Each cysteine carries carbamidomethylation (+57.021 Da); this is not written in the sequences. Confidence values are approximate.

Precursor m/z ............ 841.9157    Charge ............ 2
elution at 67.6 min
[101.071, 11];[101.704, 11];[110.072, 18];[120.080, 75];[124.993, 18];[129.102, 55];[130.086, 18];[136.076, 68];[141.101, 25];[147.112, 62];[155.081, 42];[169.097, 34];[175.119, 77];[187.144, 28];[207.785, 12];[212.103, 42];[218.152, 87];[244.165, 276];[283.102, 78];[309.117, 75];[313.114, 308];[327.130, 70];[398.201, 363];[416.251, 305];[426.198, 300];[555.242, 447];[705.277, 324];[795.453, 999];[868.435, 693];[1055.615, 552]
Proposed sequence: (pyro)-QSNLEFLTSTYPTAK (high)
Modifications: cyclisation to pyroglutamate on the N-terminus
Elemental formula: C76H115N17O26
Monoisotopic mass: 1681.8199 Da
Backbone bonds with an ion: 7 of 14
Neutral mass: 1681.817 Da
Annotation:
101.071	imm Q
120.080	imm F
129.102	y1-H2O
130.086	y1-NH3
136.076	imm Y
147.112	y1
218.152	y2
313.114	b3
398.201	a4
416.251	y4
426.198	b4
555.242	b5
868.435	y8

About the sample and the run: Organism: Chlamydomonas reinhardtii. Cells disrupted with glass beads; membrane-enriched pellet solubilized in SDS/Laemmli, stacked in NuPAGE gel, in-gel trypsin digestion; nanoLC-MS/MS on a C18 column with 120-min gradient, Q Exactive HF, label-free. The sample: material: cells, membrane-enriched pellet; treatment: control (UV-B blocked); time: 16 h; medium: High Salt Medium. The sample was digested using trypsin. Recorded on Q Exactive HF.